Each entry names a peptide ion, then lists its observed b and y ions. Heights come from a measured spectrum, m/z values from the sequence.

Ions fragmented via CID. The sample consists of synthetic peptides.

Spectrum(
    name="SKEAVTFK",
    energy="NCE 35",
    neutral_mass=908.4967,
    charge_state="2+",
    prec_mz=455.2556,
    peakList={147.113: (3, "y1"), 216.134: (19, "b2"), 294.181: (4, "y2"), 345.177: (10, "b3"), 395.229: (13, "y3"), 411.740: (10, "y7++"), 416.214: (4, "b4"), 494.297: (6, "y4"), 515.282: (8, "b5"), 565.334: (28, "y5"), 616.330: (3, "b6"), 694.377: (100, "y6"), 763.398: (6, "b7")}
)

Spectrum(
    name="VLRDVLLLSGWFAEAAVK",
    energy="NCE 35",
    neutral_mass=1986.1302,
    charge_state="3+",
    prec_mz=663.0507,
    peakList={213.160: (2, "b2"), 242.648: (5, "b4++"), 246.181: (13, "y2"), 317.218: (8, "y3"), 348.724: (2, "b6++"), 368.205: (2, "y7++"), 369.261: (2, "b3"), 388.255: (18, "y4"), 405.266: (7, "b7++"), 461.808: (35, "b8++"), 484.288: (4, "b4"), 489.756: (5, "y9++"), 505.324: (28, "b9++"), 517.298: (25, "y5"), 533.835: (31, "b10++"), 583.356: (11, "b5"), 588.335: (72, "y6"), 589.814: (34, "y11++"), 626.874: (42, "b11++"), 646.356: (15, "y12++"), 696.440: (11, "b6"), 700.408: (26, "b12++"), 735.404: (88, "y7"), 752.432: (2, "y14++"), 800.448: (16, "b14++"), 809.524: (68, "b7"), 835.967: (20, "b15++"), 871.485: (42, "b16++"), 887.996: (2, "y16++"), 921.483: (100, "y8"), 922.608: (78, "b8"), 944.538: (2, "y17++"), 978.504: (45, "y9"), 1009.640: (7, "b9"), 1065.536: (28, "y10"), 1066.662: (41, "b10"), 1178.620: (4, "y11")}
)

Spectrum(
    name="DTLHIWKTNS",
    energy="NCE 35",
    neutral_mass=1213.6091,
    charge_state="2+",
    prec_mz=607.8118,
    peakList={217.082: (4, "b2"), 220.093: (4, "y2"), 290.658: (1, "b5++"), 321.140: (7, "y3"), 330.166: (2, "b3"), 374.703: (2, "y6++"), 383.698: (1, "b6++"), 443.233: (69, "y7++"), 447.745: (1, "b7++"), 449.235: (35, "y4"), 467.225: (68, "b4"), 498.269: (13, "b8++"), 499.775: (23, "y8++"), 550.298: (44, "y9++"), 555.291: (35, "b9++"), 580.309: (86, "b5"), 635.315: (100, "y5"), 748.399: (71, "y6"), 766.388: (55, "b6"), 885.458: (31, "y7"), 894.483: (26, "b7"), 995.531: (9, "b8"), 998.542: (3, "y8")}
)

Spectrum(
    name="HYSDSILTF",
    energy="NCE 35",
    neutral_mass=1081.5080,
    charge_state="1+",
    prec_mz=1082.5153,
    peakList={301.130: (1, "b2"), 388.162: (2, "b3"), 503.188: (18, "b4"), 590.221: (7, "b5"), 703.305: (44, "b6"), 782.393: (4, "y7"), 816.389: (100, "b7"), 917.436: (88, "b8"), 945.456: (3, "y8")}
)

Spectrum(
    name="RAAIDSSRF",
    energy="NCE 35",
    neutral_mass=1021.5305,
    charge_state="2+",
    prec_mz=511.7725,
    peakList={166.086: (2, "y1"), 228.146: (1, "b2"), 299.183: (3, "b3"), 409.219: (2, "y3"), 412.267: (9, "b4"), 429.233: (52, "b8++"), 496.251: (100, "y4"), 527.294: (96, "b5"), 611.278: (4, "y5"), 614.326: (5, "b6"), 701.358: (7, "b7"), 724.362: (2, "y6"), 795.400: (6, "y7"), 857.459: (1, "b8"), 866.437: (10, "y8")}
)

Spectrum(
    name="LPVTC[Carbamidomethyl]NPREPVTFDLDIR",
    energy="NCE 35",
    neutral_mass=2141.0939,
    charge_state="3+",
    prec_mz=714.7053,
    peakList={211.144: (2, "b2"), 288.203: (49, "y2"), 310.213: (3, "b3"), 403.230: (1, "y3"), 411.260: (2, "b4"), 440.232: (2, "y7++"), 469.747: (2, "b8++"), 516.314: (8, "y4"), 534.269: (6, "b9++"), 538.293: (2, "y9++"), 571.291: (2, "b5"), 582.795: (2, "b10++"), 631.341: (5, "y5"), 632.329: (8, "b11++"), 680.865: (4, "y11++"), 682.853: (5, "b12++"), 685.334: (5, "b6"), 729.391: (9, "y12++"), 756.387: (3, "b13++"), 778.409: (3, "y6"), 786.412: (11, "y13++"), 813.901: (12, "b14++"), 866.428: (21, "y14++"), 870.443: (3, "b15++"), 879.457: (11, "y7"), 916.952: (65, "y15++"), 927.956: (100, "b16++"), 966.486: (54, "y16++"), 984.498: (2, "b17++"), 1015.012: (17, "y17++"), 1067.530: (4, "b9"), 1075.578: (2, "y9")}
)

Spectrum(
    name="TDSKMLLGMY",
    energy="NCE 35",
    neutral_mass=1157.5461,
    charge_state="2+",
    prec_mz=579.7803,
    peakList={182.081: (39, "y1"), 217.082: (16, "b2"), 304.114: (3, "b3"), 313.122: (14, "y2"), 370.143: (34, "y3"), 423.723: (7, "b8++"), 432.209: (10, "b4"), 471.743: (2, "y8++"), 483.227: (39, "y4"), 489.243: (54, "b9++"), 563.249: (8, "b5"), 596.311: (5, "y5"), 676.333: (49, "b6"), 727.352: (8, "y6"), 789.417: (93, "b7"), 846.439: (33, "b8"), 855.447: (6, "y7"), 942.479: (44, "y8"), 977.479: (100, "b9"), 1057.506: (2, "y9")}
)